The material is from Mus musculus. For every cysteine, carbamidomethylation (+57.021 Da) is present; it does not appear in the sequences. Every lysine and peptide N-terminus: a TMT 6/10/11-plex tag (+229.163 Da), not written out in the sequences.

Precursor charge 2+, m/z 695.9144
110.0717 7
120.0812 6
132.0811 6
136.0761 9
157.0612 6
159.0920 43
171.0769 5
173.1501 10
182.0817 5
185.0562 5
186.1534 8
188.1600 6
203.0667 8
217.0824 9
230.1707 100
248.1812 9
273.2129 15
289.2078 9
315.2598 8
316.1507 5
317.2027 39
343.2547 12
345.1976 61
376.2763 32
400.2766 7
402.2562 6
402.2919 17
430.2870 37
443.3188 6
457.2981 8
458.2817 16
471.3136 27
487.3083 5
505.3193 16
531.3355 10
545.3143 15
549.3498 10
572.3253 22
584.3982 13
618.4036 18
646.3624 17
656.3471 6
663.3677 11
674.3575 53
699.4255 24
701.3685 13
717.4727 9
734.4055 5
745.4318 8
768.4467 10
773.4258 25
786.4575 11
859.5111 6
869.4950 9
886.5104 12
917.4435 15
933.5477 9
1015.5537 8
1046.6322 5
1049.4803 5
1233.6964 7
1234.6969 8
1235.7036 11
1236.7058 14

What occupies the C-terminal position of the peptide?
K = lysine.

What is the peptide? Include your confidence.
N[Deamidated]ISQ[Deamidated]VLEK (0.99)

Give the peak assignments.
230.1707 is tag ion | 316.1507 is internal-SQ[Deamidated]V | 317.2027 is a1 | 345.1976 is b1 | 376.2763 is y1 | 430.2870 is a2 | 458.2817 is b2 | 487.3083 is y2-H2O | 505.3193 is y2 | 545.3143 is b3 | 618.4036 is y3 | 646.3624 is a4 | 656.3471 is b4-H2O | 674.3575 is b4 | 717.4727 is y4 | 745.4318 is a5 | 773.4258 is b5 | 886.5104 is b6 | 933.5477 is y6 | 1015.5537 is b7 | 1046.6322 is y7

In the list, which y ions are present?
y1, y2, y3, y4, y6 and y7.